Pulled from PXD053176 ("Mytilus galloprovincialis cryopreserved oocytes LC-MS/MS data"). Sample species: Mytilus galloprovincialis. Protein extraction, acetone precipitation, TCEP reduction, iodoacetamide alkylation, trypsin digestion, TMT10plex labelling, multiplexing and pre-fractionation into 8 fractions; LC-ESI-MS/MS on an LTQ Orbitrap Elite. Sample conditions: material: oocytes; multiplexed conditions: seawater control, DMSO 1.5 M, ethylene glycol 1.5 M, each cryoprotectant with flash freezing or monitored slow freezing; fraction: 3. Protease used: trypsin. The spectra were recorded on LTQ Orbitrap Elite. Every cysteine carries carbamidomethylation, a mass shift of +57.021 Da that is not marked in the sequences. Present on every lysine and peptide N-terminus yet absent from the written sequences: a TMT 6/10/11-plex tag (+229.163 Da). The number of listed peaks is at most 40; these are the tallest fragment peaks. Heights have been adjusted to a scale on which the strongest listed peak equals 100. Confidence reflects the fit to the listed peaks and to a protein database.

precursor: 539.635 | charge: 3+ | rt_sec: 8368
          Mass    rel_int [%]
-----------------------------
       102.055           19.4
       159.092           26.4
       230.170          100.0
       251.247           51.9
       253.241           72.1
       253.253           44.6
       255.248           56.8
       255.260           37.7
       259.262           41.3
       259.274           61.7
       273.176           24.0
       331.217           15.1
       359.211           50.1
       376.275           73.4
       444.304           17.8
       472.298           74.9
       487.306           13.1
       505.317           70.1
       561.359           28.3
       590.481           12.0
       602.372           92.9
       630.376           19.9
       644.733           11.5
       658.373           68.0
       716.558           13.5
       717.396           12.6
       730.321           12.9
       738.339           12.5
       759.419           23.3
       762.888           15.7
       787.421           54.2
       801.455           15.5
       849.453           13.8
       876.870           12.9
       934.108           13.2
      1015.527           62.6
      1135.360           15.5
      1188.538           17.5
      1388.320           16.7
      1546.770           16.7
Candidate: ELWEIDPEK
Estimated probability: 0.99
Mods: only the fixed ones | Explained intensity: 56% | Cleavages seen: 8 of 8 | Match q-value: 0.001 | From protein: Electron transfer flavoprotein-ubiquinone oxidoreductase (MGAL_10B066742, A0A8B6ECM9) | Location: 264-272 | Species: Mytilus galloprovincialis | Measured neutral mass: 1615.883 Da | Order taken from the database: none
Identified fragments: 102.055 -> E immonium; 159.092 -> W immonium; 230.170 -> whole tag; 331.217 -> a_1; 359.211 -> b_1; 376.275 -> y_1; 444.304 -> a_2; 472.298 -> b_2; 487.306 -> y_2-18; 505.317 -> y_2; 602.372 -> y_3; 630.376 -> a_3; 658.373 -> b_3; 717.396 -> y_4; 759.419 -> a_4; 787.421 -> b_4; 1015.527 -> b_6